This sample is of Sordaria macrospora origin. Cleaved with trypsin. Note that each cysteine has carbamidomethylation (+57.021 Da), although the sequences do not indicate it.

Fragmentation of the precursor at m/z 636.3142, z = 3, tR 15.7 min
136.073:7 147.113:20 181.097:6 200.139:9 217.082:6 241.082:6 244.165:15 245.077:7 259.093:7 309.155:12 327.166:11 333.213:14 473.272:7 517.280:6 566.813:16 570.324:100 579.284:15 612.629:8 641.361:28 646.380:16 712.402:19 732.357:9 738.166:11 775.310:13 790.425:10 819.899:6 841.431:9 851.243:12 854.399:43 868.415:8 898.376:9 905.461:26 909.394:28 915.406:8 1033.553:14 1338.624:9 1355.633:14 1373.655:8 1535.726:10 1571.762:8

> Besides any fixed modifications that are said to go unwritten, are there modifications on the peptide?
Yes, the peptide is modified: deamidation on N10.

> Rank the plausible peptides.
AKDETDDVKN[Deamidated]NTIESVK, 0.90; else AKDETDDVKNN[Deamidated]TIESVK, 0.05
The fragments leave the site open.

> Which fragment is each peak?
147.113: y1 | 200.139: b2 | 333.213: y3 | 517.280: y9++ | 566.813: y10++ | 612.629: y16+++ | 732.357: y13++ | 775.310: b7 | 790.425: y7 | 854.399: y15++ | 905.461: y8 | 1033.553: y9